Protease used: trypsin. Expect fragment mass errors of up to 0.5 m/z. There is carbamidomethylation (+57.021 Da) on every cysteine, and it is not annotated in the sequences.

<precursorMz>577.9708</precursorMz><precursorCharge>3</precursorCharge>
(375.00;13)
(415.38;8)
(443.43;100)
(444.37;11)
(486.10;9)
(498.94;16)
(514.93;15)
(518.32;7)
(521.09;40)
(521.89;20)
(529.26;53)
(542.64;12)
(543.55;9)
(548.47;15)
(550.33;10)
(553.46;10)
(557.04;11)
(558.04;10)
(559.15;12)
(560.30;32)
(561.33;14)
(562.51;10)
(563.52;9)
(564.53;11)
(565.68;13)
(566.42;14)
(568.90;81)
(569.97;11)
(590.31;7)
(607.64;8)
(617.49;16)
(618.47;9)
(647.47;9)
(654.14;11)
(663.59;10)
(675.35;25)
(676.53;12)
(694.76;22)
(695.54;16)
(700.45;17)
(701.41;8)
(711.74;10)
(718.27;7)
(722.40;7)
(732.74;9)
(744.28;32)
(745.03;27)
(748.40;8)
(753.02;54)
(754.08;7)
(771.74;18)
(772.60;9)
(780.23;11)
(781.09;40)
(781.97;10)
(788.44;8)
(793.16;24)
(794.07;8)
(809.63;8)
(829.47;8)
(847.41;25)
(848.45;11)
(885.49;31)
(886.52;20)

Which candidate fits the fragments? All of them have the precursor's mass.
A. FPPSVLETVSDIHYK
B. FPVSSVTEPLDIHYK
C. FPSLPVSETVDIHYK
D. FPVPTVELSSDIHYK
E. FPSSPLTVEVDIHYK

The peptide is FPVSSVTEPLDIHYK (B).

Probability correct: 99%
Explained peaks:
443.43 y7²⁺
518.32 b5
529.26 b10²⁺ or y14³⁺
560.30 y4
561.33 y4+i
675.35 y5
676.53 y5+i
694.76 y12²⁺
718.27 b7
744.28 y13²⁺
788.44 y6
829.47 b8-H2O
847.41 b8
848.45 b8+i
885.49 y7
886.52 y7+i